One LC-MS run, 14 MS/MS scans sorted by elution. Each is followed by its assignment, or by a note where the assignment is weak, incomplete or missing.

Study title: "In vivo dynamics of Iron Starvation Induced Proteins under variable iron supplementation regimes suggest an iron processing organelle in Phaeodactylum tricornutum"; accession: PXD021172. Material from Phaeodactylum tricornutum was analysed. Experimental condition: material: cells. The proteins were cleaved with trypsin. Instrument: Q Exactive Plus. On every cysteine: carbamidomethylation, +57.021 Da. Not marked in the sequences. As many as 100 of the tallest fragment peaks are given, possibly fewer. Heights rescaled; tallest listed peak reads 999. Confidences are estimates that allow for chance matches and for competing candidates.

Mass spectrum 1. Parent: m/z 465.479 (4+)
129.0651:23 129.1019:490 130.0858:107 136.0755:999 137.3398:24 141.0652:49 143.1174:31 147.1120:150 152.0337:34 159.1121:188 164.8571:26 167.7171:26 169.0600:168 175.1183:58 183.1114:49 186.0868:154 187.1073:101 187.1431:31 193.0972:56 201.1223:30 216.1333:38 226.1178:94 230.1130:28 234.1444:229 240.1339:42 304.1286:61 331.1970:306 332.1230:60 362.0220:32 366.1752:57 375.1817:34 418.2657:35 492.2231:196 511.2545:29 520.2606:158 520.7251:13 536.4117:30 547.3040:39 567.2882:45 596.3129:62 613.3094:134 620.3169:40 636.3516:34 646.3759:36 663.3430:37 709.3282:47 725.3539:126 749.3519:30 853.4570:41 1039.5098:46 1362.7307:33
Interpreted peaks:
  147.1120 y1
  234.1444 y2
  331.1970 y3
  596.3129 y6
  725.3539 y7
  853.4570 y8
  1039.5098 y10
  520.2606 y10(2+)
  613.3094 y12(2+)
  129.1019 y1-H2O
  130.0858 y1-NH3
  216.1333 y2-H2O
  226.1178 y4-NH3(2+)
  511.2545 y10-H2O(2+)
  169.0600 b2-H2O
  332.1230 b3-H2O
  129.0651 internal GA
  159.1121 internal VS-CO
  186.0868 internal GQ
  187.1073 internal VS
  136.0755 imm(Y)
Peptide matches:
1) EGYGQVSVADKEGAHPSK, 90%
Bond coverage: 8 of 17

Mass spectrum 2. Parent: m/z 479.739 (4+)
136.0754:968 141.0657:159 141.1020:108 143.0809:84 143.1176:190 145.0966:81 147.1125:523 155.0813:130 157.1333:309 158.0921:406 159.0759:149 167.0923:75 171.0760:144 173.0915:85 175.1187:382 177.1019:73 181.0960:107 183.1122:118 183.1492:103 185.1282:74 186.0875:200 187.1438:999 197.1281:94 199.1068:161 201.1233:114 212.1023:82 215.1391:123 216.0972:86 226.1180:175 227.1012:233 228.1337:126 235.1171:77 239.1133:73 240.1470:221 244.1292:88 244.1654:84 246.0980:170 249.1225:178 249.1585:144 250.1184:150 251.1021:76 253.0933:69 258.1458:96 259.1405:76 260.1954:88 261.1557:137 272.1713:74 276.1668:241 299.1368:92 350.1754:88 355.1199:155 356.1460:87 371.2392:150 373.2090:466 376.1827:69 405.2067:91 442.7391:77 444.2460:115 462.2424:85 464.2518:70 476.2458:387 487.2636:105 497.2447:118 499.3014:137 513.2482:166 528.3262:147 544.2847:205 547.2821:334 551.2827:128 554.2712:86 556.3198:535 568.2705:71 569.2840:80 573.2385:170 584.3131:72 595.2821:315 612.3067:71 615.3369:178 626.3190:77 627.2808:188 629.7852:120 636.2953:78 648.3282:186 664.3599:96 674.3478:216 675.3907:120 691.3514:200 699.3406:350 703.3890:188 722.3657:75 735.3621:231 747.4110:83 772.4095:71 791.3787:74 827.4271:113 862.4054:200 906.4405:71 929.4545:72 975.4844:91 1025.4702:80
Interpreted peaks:
  147.1125 y1
  373.2090 y3
  444.2460 y4
  929.4545 y8
  569.2840 y10(2+)
  674.3478 y12(2+)
  215.1391 b2
  258.1458 y2-H2O
  197.1281 b2-H2O
  187.1438 a2
  244.1654 a3
Peptide matches:
1) TLGCHPIAHEDQLAPEK, 90%
Bond coverage: 7 of 16
Probably mixed in: NAINYYSVHDNK (3+, m/z 479.90): b2 186.0875, y2 261.1557, y3 376.1827, y5 612.3067, y6 699.3406, y7 862.4054, y8 1025.4702

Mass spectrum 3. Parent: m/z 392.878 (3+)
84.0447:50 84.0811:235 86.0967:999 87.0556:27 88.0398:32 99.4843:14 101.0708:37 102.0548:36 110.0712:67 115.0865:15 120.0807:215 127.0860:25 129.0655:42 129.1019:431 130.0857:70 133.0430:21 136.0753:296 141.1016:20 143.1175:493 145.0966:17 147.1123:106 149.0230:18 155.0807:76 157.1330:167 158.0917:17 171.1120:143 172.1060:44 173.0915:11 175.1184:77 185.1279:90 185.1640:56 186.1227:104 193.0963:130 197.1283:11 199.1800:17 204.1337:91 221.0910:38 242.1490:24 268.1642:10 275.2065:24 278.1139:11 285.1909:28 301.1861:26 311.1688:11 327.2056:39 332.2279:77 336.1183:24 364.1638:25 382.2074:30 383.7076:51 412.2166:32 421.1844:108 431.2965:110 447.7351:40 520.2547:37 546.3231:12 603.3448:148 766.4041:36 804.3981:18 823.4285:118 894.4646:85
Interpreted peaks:
  147.1123 y1
  204.1337 y2
  364.1638 y3
  421.1844 y4
  520.2547 y5
  804.3981 y8
  129.1019 y1-H2O
  130.0857 y1-NH3
  186.1227 y2-H2O
  268.1642 internal PGI
  382.2074 internal PGIN
  84.0811 imm(K-NH3)
  86.0967 imm(L/I)
  87.0556 imm(N)
  120.0807 imm(F)
  133.0430 imm(C(cam))
Peptide matches:
1) FKPGINVGCGK, 99%
Bond coverage: 6 of 10

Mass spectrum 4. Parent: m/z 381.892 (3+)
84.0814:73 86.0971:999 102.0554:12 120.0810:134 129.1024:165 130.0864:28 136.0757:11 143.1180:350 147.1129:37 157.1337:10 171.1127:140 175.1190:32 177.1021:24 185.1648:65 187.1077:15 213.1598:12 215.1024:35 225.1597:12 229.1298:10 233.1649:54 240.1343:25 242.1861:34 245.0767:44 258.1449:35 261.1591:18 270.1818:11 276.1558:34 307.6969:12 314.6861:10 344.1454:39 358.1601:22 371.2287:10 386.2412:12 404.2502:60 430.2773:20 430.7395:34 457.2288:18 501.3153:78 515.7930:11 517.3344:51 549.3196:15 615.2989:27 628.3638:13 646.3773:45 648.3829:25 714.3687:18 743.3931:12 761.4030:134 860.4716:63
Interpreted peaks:
  147.1129 y1
  276.1558 y2
  404.2502 y3
  517.3344 y4
  646.3773 y5
  761.4030 y6
  860.4716 y7
  430.7395 y7(2+)
  515.7930 y9(2+)
  171.1127 b2
  129.1024 y1-H2O
  130.0864 y1-NH3
  258.1449 y2-H2O
  386.2412 y3-H2O
  628.3638 y5-H2O
  314.6861 y5-H2O(2+)
  743.3931 y6-H2O
  143.1180 a2
  185.1648 internal LV-CO
  187.1077 internal VD-CO
  213.1598 internal LV
  215.1024 internal VD
  242.1861 internal LK
  245.0767 internal DE
  270.1818 internal GLV
  344.1454 internal VDE
  358.1601 internal DEL
  371.2287 internal ELK
  457.2288 internal LVDE
  84.0814 imm(K-NH3)
  86.0971 imm(L/I)
  102.0554 imm(E)
Peptide matches:
1) IGLVDELKEK, 99%
Bond coverage: 9 of 9

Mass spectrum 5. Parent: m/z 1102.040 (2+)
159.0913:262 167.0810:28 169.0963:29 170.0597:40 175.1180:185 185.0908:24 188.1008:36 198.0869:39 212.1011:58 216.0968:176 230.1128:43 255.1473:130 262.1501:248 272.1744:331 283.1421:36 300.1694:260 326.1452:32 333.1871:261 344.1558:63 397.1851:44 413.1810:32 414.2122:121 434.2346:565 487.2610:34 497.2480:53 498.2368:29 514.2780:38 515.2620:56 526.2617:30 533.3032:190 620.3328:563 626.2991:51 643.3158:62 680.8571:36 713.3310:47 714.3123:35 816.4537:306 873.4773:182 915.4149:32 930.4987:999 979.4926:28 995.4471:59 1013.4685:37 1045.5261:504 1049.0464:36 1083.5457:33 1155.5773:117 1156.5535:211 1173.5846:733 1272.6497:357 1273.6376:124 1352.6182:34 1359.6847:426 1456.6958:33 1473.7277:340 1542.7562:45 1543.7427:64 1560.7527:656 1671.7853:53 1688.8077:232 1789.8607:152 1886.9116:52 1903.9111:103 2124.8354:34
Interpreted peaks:
  175.1180 y1
  262.1501 y2
  333.1871 y3
  434.2346 y4
  533.3032 y5
  620.3328 y6
  816.4537 y8
  873.4773 y9
  930.4987 y10
  1045.5261 y11
  1173.5846 y12
  1272.6497 y13
  1359.6847 y14
  1473.7277 y15
  1560.7527 y16
  1688.8077 y17
  1789.8607 y18
  1903.9111 y19
  300.1694 b2
  414.2122 b3
  515.2620 b4
  643.3158 b5
  1155.5773 y12-H2O
  1156.5535 y12-NH3
  1456.6958 y15-NH3
  1542.7562 y16-H2O
  1543.7427 y16-NH3
  1671.7853 y17-NH3
  397.1851 b3-NH3
  497.2480 b4-H2O
  498.2368 b4-NH3
  626.2991 b5-NH3
  713.3310 b6-NH3
  1013.4685 b9-NH3
  272.1744 a2
  487.2610 a4
  188.1008 internal NT-CO
  198.0869 internal NT-H2O
  212.1011 internal GGP
  216.0968 internal NT
  230.1128 internal TQ
  326.1452 internal NTQ-H2O
  344.1558 internal NTQ
  159.0913 imm(W)
Peptide matches:
1) WLNTQSNSVQDGGPVSVTASR, 99%
Bond coverage: 18 of 20

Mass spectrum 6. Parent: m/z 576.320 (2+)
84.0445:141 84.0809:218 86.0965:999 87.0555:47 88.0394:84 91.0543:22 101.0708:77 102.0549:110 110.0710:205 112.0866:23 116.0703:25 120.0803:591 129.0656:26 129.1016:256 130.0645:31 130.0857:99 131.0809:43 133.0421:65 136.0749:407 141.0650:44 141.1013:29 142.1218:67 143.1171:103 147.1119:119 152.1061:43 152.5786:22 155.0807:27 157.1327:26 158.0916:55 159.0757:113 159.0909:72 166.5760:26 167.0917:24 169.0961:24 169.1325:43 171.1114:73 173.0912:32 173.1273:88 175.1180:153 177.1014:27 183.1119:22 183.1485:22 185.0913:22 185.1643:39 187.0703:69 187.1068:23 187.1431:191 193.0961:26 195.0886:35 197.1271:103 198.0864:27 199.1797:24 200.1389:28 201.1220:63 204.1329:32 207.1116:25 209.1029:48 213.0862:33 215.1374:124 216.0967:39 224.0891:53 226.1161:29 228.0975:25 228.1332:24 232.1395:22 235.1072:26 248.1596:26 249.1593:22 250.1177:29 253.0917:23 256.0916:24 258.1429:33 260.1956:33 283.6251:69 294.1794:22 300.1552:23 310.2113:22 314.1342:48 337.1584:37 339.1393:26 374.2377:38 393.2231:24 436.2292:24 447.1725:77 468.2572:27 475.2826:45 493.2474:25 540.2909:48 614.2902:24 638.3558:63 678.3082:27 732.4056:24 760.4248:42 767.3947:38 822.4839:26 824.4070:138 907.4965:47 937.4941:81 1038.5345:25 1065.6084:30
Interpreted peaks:
  147.1119 y1
  260.1956 y2
  374.2377 y3
  475.2826 y4
  638.3558 y5
  767.3947 y6
  824.4070 y7
  937.4941 y8
  1038.5345 y9
  215.1374 b2
  129.1016 y1-H2O
  130.0857 y1-NH3
  197.1271 b2-H2O
  310.2113 b3-H2O
  187.1431 a2
  300.1552 internal LGE
  84.0445 imm(E-H2O)
  84.0809 imm(K-NH3)
  86.0965 imm(L/I)
  87.0555 imm(N)
  102.0549 imm(E)
  136.0749 imm(Y)
Peptide matches:
1) LTLGEYTNLK, 99%
Bond coverage: 9 of 9

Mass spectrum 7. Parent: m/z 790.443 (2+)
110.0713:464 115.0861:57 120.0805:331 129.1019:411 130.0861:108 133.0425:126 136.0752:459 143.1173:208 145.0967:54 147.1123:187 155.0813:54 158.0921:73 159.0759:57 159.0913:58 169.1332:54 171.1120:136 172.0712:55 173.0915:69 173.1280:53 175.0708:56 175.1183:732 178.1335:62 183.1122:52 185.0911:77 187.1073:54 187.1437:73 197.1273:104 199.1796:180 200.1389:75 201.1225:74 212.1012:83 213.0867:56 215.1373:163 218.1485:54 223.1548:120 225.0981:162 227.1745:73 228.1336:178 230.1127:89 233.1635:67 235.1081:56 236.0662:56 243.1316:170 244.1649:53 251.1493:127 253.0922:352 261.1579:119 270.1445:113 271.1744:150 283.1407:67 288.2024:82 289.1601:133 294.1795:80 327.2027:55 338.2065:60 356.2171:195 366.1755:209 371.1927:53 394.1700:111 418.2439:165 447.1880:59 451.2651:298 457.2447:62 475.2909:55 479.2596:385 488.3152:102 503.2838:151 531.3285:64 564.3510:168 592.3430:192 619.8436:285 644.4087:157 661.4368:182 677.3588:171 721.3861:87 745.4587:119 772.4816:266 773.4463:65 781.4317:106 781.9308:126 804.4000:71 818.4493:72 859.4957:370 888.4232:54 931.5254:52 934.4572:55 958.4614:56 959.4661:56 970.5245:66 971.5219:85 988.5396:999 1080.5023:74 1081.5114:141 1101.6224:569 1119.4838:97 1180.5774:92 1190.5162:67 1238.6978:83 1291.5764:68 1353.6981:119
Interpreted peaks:
  175.1183 y1
  288.2024 y2
  488.3152 y4
  644.4087 y6
  745.4587 y7
  859.4957 y8
  988.5396 y9
  1101.6224 y10
  619.8436 y11(2+)
  1353.6981 y12
  677.3588 y12(2+)
  227.1745 b2
  479.2596 b4
  592.3430 b5
  721.3861 b6
  158.0921 y1-NH3
  271.1744 y2-NH3
  970.5245 y9-H2O
  199.1796 a2
  451.2651 a4
  564.3510 a5
  781.4317 precursor-H2O(2+)
  781.9308 precursor-NH3(2+)
  159.0759 internal TG
  173.1280 internal SL-CO
  183.1122 internal SL-H2O
  187.1073 internal VS
  201.1225 internal SL
  215.1373 internal IE-CO
  223.1548 internal HI-CO
  225.0981 internal DH-CO
  243.1316 internal IE
  251.1493 internal HI
  253.0922 internal DH
  366.1755 internal LDH
  110.0713 imm(H)
Peptide matches:
1) LLDHIENTGVSLIR, 99%
Bond coverage: 10 of 13

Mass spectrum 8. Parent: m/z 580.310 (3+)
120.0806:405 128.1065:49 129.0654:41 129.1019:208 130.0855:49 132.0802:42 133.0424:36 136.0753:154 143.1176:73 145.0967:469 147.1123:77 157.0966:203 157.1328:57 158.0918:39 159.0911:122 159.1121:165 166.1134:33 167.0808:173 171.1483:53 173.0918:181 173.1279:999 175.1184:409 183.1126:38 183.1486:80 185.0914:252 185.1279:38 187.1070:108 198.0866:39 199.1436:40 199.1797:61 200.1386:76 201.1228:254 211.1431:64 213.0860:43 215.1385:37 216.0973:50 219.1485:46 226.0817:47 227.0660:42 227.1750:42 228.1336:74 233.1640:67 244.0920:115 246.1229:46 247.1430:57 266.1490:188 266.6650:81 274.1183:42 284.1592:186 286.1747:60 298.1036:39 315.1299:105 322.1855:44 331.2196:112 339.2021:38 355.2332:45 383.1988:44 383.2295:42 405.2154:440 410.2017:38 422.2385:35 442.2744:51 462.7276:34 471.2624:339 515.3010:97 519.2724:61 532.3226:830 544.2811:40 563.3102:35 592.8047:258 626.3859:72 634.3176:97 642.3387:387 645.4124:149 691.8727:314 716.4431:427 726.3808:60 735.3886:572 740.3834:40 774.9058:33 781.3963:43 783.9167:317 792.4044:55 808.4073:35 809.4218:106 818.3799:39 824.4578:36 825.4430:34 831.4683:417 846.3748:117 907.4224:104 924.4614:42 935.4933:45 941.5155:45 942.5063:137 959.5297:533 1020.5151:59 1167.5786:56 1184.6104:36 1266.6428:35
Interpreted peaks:
  175.1184 y1
  331.2196 y2
  166.1134 y2(2+)
  809.4218 y6
  405.2154 y6(2+)
  924.4614 y7
  462.7276 y7(2+)
  519.2724 y8(2+)
  1184.6104 y9
  592.8047 y9(2+)
  642.3387 y10(2+)
  691.8727 y11(2+)
  735.3886 y12(2+)
  783.9167 y13(2+)
  173.0918 b2
  158.0918 y1-NH3
  544.2811 y4-NH3
  792.4044 y6-NH3
  907.4224 y7-NH3
  1020.5151 y8-NH3
  1167.5786 y9-NH3
  1266.6428 y10-NH3
  726.3808 y12-H2O(2+)
  774.9058 y13-H2O(2+)
  145.0967 a2
  266.1490 internal PSV-H2O
  284.1592 internal PSV
  286.1747 internal SVV
  383.2295 internal PSVV
  120.0806 imm(F)
Peptide matches:
1) TAPSVVFIDTFTERR, 99%
Bond coverage: 10 of 14
Probably mixed in: TVQDALPLFR (2+, m/z 580.33): b2 201.1228, y2 322.1855, y4 532.3226, y6 716.4431, y7 831.4683, y8 959.5297

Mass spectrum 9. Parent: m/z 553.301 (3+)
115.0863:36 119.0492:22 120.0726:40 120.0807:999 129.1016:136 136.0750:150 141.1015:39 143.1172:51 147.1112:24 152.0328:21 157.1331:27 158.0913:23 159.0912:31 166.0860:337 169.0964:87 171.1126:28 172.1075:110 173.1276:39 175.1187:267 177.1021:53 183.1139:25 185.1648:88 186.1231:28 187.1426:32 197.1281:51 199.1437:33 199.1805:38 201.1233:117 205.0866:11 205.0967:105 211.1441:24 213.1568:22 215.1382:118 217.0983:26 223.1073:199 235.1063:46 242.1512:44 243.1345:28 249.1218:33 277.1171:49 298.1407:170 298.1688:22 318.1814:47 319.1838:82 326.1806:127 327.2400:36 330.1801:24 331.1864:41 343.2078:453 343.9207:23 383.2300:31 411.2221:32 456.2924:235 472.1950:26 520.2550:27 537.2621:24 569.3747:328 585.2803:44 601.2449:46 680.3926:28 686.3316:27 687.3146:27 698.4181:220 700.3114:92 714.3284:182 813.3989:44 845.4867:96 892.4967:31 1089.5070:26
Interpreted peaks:
  175.1187 y1
  343.2078 y3
  172.1075 y3(2+)
  456.2924 y4
  569.3747 y5
  698.4181 y6
  845.4867 y7
  211.1441 b2
  714.3284 b7
  813.3989 b8
  1089.5070 b10
  158.0913 y1-NH3
  326.1806 y3-NH3
  686.3316 a7
  141.1015 internal PA-CO
  169.0964 internal PA
  215.1382 internal EL-CO
  243.1345 internal EL
  249.1218 internal FE-CO
  277.1171 internal FE
  601.2449 internal PSSAEE
  120.0807 imm(F)
Peptide matches:
1) IPSSAEEVFELLPAR, 99%
Bond coverage: 8 of 14

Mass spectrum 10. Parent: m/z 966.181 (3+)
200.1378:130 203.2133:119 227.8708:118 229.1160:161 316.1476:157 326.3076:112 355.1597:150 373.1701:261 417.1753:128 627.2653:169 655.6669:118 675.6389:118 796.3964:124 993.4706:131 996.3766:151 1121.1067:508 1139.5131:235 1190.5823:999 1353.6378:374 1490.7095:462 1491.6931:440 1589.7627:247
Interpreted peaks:
  1190.5823 y10
  1353.6378 y11
  1490.7095 y12
  1589.7627 y13
  373.1701 b4
  355.1597 b4-H2O
  229.1160 internal DI
  316.1476 internal SDI
Peptide matches:
1) AVSDIGNPLLTILVHYPEGQISEFQR, 60%

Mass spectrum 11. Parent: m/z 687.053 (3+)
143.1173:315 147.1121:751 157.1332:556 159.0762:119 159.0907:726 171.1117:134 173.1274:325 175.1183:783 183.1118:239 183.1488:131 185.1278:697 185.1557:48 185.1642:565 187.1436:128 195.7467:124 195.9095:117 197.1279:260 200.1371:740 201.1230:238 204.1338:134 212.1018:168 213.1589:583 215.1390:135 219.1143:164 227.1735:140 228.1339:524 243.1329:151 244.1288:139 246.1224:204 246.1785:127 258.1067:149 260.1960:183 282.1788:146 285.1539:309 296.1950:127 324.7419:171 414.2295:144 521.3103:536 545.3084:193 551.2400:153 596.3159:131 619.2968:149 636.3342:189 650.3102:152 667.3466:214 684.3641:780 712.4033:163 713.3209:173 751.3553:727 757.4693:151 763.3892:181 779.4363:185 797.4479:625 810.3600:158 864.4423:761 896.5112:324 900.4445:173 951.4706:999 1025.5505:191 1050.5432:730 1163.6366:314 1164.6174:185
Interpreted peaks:
  147.1121 y1
  260.1960 y2
  204.1338 y3(2+)
  521.3103 y4
  636.3342 y5
  751.3553 y6
  864.4423 y7
  951.4706 y8
  1050.5432 y9
  1163.6366 y10
  185.1278 b2
  684.3641 b7
  797.4479 b8
  896.5112 b9
  619.2968 y5-NH3
  667.3466 b7-NH3
  779.4363 b8-H2O
  157.1332 a2
  143.1173 internal GL-CO
  159.0762 internal AS
  171.1117 internal GL
  173.1274 internal SL-CO
  183.1118 internal SL-H2O
  185.1642 internal IV-CO
  200.1371 internal LN-CO
  201.1230 internal SL
  213.1589 internal IV
  228.1339 internal LN
  285.1539 internal GLN
Peptide matches:
1) LASQGLNIVIVSLDDNFLK, 99%
Bond coverage: 13 of 18

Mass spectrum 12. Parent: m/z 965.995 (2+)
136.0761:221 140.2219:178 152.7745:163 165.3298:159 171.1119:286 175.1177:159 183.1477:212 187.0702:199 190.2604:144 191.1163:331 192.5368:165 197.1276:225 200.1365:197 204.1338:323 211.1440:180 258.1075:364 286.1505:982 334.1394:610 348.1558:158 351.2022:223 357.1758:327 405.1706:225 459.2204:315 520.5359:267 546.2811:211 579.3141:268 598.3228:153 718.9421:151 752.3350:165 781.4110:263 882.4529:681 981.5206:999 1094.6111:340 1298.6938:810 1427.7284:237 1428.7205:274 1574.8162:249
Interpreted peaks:
  204.1338 y2
  351.2022 y3
  579.3141 y5
  781.4110 y7
  882.4529 y8
  981.5206 y9
  1094.6111 y10
  1298.6938 y12
  1427.7284 y13
  1574.8162 y14
  171.1119 b2
  357.1758 b4
  187.0702 internal AD
  258.1075 internal ADA
  334.1394 internal DAF
  348.1558 internal AFE
  1428.7205 y13 M+1
Peptide matches:
1) VADAFEGFIVTTTDLFGK, 99%
Bond coverage: 11 of 17

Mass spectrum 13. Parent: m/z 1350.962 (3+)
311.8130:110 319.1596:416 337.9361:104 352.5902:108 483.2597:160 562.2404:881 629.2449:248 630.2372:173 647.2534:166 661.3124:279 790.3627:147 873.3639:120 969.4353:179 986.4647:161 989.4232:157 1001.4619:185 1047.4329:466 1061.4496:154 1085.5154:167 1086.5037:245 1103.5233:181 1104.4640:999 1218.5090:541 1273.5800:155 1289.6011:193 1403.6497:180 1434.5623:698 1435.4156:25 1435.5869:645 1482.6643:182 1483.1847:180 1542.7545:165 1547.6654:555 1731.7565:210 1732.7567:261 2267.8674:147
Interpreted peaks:
  319.1596 y3
  562.2404 y5
  661.3124 y6
  790.3627 y7
  1047.4329 y9
  1104.4640 y10
  1218.5090 y11
  1434.5623 y13
  1547.6654 y14
  1731.7565 y16
  647.2534 b7
  1103.5233 b11
  1289.6011 b12
  629.2449 b7-H2O
  630.2372 b7-NH3
  873.3639 b9-H2O
  986.4647 b10-H2O
  1085.5154 b11-H2O
  1086.5037 b11-NH3
  1542.7545 b15-H2O
  1732.7567 y16 M+1
Peptide matches:
1) GTSDANTPFIVWLTGGPGCSSTLALLSENGPCEVNEDGK, 90%
Bond coverage: 13 of 38

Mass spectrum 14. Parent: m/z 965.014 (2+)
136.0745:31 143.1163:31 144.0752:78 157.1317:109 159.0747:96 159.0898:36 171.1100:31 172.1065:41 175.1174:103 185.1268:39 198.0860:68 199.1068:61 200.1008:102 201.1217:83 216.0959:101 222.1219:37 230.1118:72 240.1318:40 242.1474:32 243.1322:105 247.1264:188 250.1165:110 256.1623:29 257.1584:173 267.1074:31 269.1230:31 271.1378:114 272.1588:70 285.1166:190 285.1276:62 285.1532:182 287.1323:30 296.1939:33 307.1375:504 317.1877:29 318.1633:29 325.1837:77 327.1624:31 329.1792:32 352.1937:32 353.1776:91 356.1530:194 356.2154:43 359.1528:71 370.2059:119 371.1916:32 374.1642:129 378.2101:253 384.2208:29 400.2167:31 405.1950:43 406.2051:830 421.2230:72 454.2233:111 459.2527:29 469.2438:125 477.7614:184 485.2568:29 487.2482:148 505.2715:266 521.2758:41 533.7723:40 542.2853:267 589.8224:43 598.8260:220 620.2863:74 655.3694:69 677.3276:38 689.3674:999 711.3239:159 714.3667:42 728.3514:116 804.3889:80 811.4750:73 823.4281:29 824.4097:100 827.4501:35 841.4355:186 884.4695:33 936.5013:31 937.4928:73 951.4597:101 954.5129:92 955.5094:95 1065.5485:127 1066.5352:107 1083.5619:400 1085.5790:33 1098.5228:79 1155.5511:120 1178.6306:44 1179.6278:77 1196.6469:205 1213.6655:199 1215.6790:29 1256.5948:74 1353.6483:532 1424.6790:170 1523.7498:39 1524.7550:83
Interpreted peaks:
  247.1264 y2
  318.1633 y3
  405.1950 y4
  620.2863 y7
  200.1008 b2
  271.1378 b3
  370.2059 b4
  728.3514 b7
  841.4355 b8
  954.5129 b9
  1083.5619 b10
  1196.6469 b11
  352.1937 b4-H2O
  353.1776 b4-NH3
  454.2233 b5-NH3
  711.3239 b7-NH3
  823.4281 b8-H2O
  824.4097 b8-NH3
  936.5013 b9-H2O
  937.4928 b9-NH3
  1065.5485 b10-H2O
  1066.5352 b10-NH3
  1178.6306 b11-H2O
  172.1065 a2
  198.0860 internal SGA-H2O
  216.0959 internal SGA
  230.1118 internal ASA
  242.1474 internal AAV
  272.1588 internal AVT
  287.1323 internal GASA
  329.1792 internal VTQ
  356.2154 internal ELL
  359.1528 internal TQE
  371.1916 internal QEL
  400.2167 internal AVTQ
  485.2568 internal ELLE
  955.5094 b9 M+1
Peptide matches:
1) QAAVTQELLEIISGASALD, 99%
Bond coverage: 12 of 18